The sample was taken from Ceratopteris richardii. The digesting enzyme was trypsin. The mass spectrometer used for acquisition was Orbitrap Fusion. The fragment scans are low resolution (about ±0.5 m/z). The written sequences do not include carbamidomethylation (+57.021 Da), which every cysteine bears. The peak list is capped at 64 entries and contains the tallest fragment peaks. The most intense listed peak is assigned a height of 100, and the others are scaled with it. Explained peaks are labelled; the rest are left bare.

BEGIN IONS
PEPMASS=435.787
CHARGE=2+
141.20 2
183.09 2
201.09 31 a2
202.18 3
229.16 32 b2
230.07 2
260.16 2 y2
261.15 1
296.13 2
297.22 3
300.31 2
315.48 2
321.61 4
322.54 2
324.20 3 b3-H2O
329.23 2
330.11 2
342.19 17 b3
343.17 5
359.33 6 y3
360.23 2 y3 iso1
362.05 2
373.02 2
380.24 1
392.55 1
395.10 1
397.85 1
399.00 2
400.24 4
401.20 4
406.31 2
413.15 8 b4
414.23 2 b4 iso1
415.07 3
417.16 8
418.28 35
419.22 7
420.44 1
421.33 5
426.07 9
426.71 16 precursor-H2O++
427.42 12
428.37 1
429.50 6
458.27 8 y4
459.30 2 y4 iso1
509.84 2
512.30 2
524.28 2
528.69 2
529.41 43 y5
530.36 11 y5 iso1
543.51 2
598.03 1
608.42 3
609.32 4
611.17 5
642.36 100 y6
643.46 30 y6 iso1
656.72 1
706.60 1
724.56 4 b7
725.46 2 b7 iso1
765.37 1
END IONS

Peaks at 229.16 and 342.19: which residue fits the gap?
The difference is 113.03, which corresponds to leucine or isoleucine (L/I), residue mass 113.08.

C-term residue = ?
Lysine, symbol K.

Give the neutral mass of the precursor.
869.559 Da, which is the difference m/z − 1.00728 multiplied by 2.

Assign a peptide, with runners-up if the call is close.
1) DLLAVVLK (confidence 99%)

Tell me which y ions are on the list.
y2, y3, y4, y5 and y6.

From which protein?
acetyl-CoA C-acyltransferase (KP509_28G031000, A0A8T2RCJ5), residues 87 to 94.

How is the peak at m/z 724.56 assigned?
Ion b7 is the peak at m/z 724.56: the first 7 residues (DLLAVVL), charge 1+.

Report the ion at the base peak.
The peak at m/z 642.36 is the ion y6, which here means the last 6 residues (LAVVLK), charge 1+.